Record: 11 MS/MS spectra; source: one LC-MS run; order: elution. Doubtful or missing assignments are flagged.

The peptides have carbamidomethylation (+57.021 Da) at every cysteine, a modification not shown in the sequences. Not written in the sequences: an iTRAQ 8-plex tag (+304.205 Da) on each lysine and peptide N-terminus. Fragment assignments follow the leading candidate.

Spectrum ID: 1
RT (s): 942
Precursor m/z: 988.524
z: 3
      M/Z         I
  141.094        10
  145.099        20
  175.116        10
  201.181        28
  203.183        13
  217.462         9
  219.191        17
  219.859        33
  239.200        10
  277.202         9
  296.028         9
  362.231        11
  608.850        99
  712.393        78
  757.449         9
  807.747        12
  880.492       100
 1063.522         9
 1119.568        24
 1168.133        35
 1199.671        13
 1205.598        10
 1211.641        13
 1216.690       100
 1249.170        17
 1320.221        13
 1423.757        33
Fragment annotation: no ion series assigned
Candidate peptides: no reliable match

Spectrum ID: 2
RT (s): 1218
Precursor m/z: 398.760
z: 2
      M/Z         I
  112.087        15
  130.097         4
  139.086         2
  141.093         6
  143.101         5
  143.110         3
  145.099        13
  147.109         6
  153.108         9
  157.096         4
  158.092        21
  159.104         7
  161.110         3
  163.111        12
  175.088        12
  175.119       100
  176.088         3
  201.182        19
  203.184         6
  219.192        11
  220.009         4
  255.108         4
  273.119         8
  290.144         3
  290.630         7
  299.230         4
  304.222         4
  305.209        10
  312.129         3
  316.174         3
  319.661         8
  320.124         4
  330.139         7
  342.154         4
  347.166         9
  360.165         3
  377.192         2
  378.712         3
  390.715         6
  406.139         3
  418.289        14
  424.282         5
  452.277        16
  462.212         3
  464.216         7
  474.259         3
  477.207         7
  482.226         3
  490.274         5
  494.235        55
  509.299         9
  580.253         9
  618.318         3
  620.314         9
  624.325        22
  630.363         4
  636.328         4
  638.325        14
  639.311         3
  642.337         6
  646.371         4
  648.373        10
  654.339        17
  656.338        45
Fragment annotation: no ion series assigned
Candidate peptides: no reliable match

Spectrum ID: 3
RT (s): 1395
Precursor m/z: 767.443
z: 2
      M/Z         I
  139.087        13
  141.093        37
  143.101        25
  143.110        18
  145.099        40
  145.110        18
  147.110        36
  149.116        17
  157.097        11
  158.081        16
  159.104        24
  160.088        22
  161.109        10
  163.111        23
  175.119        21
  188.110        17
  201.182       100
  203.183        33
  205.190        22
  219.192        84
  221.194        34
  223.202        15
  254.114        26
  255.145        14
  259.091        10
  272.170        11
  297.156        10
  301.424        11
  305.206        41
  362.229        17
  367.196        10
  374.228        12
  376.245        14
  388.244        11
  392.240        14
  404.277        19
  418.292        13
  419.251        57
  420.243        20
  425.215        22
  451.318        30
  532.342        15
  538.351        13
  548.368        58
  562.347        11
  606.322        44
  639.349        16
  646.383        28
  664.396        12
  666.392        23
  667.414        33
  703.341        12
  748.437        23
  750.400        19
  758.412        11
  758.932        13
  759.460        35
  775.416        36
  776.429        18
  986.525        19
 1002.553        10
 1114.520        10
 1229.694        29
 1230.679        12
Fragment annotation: 451.318 y1, 548.368 y2, 759.460 y4, 1002.553 y6, 419.251 b1, 532.342 b2, 646.383 b3, 775.416 b4, 986.525 b6, 758.412 b4-NH3, 758.932 prec-NH3^2
Candidate peptides: {"NLNEPNPK": 0.80}

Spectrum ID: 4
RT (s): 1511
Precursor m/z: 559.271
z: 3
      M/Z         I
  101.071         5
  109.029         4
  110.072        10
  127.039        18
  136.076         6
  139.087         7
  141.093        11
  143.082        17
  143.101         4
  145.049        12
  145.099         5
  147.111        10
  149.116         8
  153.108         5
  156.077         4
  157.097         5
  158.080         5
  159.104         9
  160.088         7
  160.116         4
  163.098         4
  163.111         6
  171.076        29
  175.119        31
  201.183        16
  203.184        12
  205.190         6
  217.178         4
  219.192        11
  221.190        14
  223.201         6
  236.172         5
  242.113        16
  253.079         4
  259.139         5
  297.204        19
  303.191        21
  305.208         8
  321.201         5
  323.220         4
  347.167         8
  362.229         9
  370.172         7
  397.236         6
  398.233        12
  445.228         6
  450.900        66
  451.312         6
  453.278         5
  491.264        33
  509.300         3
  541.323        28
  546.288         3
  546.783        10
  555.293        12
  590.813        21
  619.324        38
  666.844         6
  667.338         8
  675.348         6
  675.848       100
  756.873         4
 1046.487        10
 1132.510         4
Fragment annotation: no ion series assigned
Candidate peptides: unknown

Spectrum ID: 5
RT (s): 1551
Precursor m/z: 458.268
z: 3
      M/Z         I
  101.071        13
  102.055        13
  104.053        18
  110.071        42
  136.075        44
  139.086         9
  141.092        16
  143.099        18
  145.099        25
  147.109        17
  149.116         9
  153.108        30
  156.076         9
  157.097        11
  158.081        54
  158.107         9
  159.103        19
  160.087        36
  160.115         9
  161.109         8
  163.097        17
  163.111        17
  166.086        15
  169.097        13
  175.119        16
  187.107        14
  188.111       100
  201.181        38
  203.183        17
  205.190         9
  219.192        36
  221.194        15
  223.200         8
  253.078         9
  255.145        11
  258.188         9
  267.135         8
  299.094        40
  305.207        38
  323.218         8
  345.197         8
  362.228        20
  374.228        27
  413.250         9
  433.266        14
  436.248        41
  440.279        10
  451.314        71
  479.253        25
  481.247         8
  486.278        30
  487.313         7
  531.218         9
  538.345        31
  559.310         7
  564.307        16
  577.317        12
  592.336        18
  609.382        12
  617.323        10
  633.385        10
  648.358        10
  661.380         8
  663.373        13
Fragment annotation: 451.314 y1, 538.345 y2, 436.248 b1, 564.307 b2, 663.373 b3, 101.071 immonium Q, 104.053 immonium M, 305.207 intact tag
Candidate peptides: {"MQVATSK": 0.45}

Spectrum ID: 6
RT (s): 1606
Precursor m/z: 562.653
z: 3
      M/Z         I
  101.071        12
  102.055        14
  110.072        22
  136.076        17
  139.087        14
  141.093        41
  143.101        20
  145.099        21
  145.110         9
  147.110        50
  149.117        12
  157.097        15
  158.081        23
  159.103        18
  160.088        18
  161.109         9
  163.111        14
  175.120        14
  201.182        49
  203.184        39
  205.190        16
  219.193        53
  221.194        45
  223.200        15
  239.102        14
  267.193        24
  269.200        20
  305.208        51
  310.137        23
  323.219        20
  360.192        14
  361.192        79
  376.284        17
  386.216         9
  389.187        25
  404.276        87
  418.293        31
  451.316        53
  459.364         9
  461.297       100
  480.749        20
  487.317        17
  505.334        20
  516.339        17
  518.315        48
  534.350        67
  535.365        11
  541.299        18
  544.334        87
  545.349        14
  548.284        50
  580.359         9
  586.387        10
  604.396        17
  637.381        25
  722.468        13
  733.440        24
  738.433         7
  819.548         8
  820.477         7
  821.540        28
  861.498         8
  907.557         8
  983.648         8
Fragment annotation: 451.316 y1, 580.359 y2, 637.381 y3, 738.433 y4, 418.293 b1, 505.334 b2, 604.396 b3, 733.440 b4, 861.498 b5, 487.317 b2-H2O, 586.387 b3-H2O, 101.071 immonium Q, 102.055 immonium E
Candidate peptides: {"ISVEQSTGEK": 0.90}
Calculated monoisotopic mass: 1684.9457 Da; Organism: Penaeus vannamei; Residues the ladder does not order: none

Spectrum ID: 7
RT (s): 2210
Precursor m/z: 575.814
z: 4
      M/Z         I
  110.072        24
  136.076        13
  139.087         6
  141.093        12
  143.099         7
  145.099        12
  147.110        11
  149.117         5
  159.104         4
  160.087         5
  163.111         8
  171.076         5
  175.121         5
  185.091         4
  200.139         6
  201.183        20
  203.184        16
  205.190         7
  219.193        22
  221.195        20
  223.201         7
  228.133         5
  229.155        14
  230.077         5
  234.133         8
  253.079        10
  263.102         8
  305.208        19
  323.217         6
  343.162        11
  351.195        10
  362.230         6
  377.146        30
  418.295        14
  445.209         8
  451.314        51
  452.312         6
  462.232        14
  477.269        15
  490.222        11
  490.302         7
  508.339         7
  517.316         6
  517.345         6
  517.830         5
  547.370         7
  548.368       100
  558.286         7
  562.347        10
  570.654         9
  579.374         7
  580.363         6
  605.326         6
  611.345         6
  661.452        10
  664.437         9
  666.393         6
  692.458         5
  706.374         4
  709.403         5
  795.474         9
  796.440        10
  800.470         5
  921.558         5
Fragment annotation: no ion series assigned
Candidate peptides: unidentified

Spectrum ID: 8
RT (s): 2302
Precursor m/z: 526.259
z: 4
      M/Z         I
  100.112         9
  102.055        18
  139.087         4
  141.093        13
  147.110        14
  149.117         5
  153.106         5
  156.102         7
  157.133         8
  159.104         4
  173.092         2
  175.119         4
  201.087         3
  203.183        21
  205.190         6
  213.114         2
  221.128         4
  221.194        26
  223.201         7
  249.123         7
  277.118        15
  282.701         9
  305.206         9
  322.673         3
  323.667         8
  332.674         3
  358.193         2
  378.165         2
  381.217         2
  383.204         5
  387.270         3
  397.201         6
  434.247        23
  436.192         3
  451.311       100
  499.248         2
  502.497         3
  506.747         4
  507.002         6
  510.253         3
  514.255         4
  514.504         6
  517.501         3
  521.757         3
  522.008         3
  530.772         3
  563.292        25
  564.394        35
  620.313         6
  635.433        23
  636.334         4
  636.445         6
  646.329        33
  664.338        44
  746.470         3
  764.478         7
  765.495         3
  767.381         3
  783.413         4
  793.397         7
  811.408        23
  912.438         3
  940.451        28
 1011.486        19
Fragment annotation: 451.311 y1, 434.247 b1, 563.292 b2, 664.338 b3, 793.397 b4, 646.329 b3-H2O, 636.334 a3, 521.757 prec-H2O^4, 522.008 prec-NH3^4, 102.055 immonium E
Candidate peptides: {"EETEEGGEVEEEK": 0.35}

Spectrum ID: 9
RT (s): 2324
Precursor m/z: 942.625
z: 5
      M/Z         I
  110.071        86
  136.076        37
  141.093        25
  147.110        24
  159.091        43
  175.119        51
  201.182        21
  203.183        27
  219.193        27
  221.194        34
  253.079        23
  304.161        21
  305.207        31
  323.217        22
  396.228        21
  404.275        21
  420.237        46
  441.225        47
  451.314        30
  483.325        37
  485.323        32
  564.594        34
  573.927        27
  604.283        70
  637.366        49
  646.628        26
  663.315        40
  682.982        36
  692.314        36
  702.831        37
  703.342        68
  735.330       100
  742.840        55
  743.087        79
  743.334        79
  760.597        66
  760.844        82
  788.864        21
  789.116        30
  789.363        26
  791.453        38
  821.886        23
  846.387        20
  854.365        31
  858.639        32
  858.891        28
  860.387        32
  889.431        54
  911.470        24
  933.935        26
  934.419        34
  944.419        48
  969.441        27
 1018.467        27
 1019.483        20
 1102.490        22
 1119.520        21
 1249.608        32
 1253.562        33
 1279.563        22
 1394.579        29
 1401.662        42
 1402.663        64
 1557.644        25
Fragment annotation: 175.119 y1, 304.161 y2, 441.225 y3, 604.283 y4, 889.431 y6, 1018.467 y7, 1119.520 y8, 1279.563 y9, 1394.579 y10, 1557.644 y11, 1253.562 y21^2, 420.237 b1, 663.315 b8^2, 743.334 b9^2, 860.387 b11^2, 573.927 b11^3, 969.441 b13^2, 646.628 b13^3, 692.314 b14^3, 1102.490 b15^2, 735.330 b15^3, 110.071 immonium H, 136.076 immonium Y, 159.091 immonium W
Candidate peptides: {"DVDRYQEDCPHFAHEPTGVTHGDALYDCTEWVYHER": 0.99}
Calculated monoisotopic mass: 4708.0715 Da; Organism: Penaeus vannamei; Residues the ladder does not order: V2-D8, P10-H11, F12-A13, P16-L25, W31-V32

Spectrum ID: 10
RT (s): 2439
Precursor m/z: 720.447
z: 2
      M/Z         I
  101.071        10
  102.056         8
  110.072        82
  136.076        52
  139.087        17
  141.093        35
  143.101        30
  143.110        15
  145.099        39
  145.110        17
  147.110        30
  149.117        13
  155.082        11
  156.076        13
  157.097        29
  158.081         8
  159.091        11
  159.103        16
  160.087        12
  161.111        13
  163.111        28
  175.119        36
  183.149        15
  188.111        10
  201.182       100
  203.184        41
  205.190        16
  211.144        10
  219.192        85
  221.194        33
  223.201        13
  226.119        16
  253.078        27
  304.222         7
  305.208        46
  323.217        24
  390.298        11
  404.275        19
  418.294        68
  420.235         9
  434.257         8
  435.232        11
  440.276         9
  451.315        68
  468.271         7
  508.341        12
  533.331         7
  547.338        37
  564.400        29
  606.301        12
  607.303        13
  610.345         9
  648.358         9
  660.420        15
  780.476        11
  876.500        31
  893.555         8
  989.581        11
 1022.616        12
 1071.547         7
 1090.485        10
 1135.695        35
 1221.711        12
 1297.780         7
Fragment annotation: 451.315 y1, 564.400 y2, 780.476 y4, 893.555 y5, 434.257 b1, 547.338 b2, 660.420 b3, 876.500 b5, 989.581 b6, 102.056 immonium E
Candidate peptides: {"ELLSEIK": 0.30, "EIITDLK": 0.25}
Different peptides fit this precursor.

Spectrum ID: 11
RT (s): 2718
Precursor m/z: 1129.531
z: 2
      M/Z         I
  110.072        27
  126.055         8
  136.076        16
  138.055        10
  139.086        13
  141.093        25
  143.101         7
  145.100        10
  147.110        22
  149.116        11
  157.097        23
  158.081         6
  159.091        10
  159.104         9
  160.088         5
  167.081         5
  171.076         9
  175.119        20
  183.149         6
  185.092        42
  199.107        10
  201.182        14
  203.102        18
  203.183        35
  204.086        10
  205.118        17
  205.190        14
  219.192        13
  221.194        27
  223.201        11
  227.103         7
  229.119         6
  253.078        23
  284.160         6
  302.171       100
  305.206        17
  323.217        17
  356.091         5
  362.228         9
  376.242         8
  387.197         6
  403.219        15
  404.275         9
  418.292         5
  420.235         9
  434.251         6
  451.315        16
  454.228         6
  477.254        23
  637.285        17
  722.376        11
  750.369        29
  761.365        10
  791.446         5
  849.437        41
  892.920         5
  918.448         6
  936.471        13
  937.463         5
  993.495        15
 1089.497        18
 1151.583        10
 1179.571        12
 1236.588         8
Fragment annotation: no ion series assigned
Candidate peptides: unassigned

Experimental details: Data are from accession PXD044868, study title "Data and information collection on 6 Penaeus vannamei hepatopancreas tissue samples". Source organism: Penaeus vannamei. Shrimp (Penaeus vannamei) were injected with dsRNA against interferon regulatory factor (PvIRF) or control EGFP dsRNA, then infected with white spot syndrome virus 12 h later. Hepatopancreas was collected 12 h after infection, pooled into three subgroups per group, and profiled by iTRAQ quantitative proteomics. The sample: material: hepatopancreas; treatment: white spot syndrome virus infection; time: 12 h post infection. Proteolytic enzyme: trypsin. What were the spectra measured on? Q Exactive HF.